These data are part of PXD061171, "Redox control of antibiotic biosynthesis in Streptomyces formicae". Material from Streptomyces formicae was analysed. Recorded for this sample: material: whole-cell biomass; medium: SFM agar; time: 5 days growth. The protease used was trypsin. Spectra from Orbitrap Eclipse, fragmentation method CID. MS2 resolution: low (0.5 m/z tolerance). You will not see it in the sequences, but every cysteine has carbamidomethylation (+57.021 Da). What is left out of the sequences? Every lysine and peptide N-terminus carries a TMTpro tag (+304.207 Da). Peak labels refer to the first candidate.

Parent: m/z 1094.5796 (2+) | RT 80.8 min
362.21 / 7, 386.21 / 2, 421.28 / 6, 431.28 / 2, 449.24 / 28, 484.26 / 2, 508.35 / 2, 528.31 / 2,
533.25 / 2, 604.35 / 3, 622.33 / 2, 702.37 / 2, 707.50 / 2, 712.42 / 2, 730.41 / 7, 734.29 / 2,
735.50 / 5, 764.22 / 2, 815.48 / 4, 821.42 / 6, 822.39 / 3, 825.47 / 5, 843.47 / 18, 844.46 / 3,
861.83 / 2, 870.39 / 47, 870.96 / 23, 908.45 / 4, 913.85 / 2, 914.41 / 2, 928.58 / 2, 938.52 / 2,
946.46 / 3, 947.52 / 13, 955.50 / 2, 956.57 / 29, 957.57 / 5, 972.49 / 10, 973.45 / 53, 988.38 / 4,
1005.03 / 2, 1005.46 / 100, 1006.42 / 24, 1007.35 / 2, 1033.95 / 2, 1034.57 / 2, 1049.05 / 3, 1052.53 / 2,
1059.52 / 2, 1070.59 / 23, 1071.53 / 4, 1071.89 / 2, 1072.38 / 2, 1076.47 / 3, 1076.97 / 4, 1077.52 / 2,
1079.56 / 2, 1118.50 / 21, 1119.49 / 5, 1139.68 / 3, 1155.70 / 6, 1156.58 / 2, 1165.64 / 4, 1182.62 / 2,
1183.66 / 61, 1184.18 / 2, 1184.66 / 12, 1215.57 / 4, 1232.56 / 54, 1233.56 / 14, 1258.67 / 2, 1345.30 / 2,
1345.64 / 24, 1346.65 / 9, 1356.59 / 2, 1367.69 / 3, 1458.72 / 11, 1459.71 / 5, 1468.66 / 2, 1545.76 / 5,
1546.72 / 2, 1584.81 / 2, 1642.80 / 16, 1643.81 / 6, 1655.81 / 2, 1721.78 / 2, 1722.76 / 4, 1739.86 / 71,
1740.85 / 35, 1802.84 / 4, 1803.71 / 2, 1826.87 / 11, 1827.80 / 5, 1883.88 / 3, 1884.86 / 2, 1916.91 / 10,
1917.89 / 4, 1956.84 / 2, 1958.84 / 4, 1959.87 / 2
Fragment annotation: y3+ 386.21, y4+ 533.25, y5+ 604.35, y7+ 821.42, y8+ 908.45, y9+ 1005.46, y10+ 1118.50, y11+ 1232.56, y12+ 1345.64, y13+ 1458.72, y14+ 1545.76, y15+ 1642.80, y16+ 1739.86, y16++ 870.39, y17+ 1826.87, y17++ 913.85, b1+ 362.21, b2+ 449.24, b5+ 730.41, b6+ 843.47, b7+ 956.57, b8+ 1070.59, b9+ 1183.66, b11+ 1367.69, b13+ 1584.81, b14+ 1655.81, b15+ 1802.84, b16+ 1916.91, y9-NH3+ 988.38, y11-NH3+ 1215.57, y16-H2O+ 1721.78, y16-NH3+ 1722.76, b3-H2O+ 528.31, b5-H2O+ 712.42, b6-H2O+ 825.47, b9-H2O+ 1165.64, a2+ 421.28, a6+ 815.48, a7+ 928.58, a9+ 1155.70, y7+ isotope 822.39, b6+ isotope 844.46, b7+ isotope 957.57, y9+ isotope 1006.42, b8+ isotope 1071.53, y10+ isotope 1119.49, y11+ isotope 1233.56, y12+ isotope 1346.65, y13+ isotope 1459.71, y14+ isotope 1546.72, y15+ isotope 1643.81, y16+ isotope 1740.85, b15+ isotope 1803.71, y17+ isotope 1827.80, b16+ isotope 1917.89
Peptide: GSPPSLINLPSGCAFNPR (99%)
PTMs: only the fixed ones | Molecular formula: C90[13C]7H155N25[15N]2O28S | Theoretical neutral mass: 2187.1431 Da | Mass error: +0.7 ppm | Explained intensity: 79% | Cleavages seen: 15 of 17 | Protein match: Methionine ABC transporter ATP-binding protein (KY5_5632, A0A291QFT4) | Protein positions: 300-317 | Organism: Streptomyces formicae